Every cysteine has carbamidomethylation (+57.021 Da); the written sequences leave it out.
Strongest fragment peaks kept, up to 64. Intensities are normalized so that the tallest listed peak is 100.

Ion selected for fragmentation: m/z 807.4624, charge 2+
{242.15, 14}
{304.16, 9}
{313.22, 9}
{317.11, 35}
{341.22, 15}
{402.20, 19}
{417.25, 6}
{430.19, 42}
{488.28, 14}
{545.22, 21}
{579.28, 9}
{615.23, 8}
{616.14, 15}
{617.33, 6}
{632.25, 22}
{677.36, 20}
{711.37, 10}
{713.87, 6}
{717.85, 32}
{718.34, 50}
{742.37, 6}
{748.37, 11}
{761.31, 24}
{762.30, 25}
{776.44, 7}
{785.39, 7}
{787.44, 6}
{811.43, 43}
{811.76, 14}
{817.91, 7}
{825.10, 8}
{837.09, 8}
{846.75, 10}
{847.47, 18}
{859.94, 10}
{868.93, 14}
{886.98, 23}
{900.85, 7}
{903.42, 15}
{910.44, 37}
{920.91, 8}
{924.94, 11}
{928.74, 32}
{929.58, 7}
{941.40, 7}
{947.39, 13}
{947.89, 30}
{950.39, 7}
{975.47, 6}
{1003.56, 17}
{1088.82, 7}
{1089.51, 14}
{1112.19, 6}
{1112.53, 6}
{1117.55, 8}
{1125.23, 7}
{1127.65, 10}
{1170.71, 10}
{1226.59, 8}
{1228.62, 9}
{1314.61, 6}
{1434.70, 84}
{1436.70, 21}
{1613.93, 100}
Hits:
1. AMAGILTLNADAIIVK | 60%
2. something else | 40%
Precursor neutral mass: 1612.910 Da
Annotated peaks: y11 at 1170.71 | prec at 1613.93

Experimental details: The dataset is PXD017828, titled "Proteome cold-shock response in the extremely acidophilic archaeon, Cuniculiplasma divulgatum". Sample from Cuniculiplasma divulgatum. Sample conditions: strain: S5 (JCM 30642T); material: cells; medium: modified DSMZ medium 88. Proteins were proteolysed with trypsin.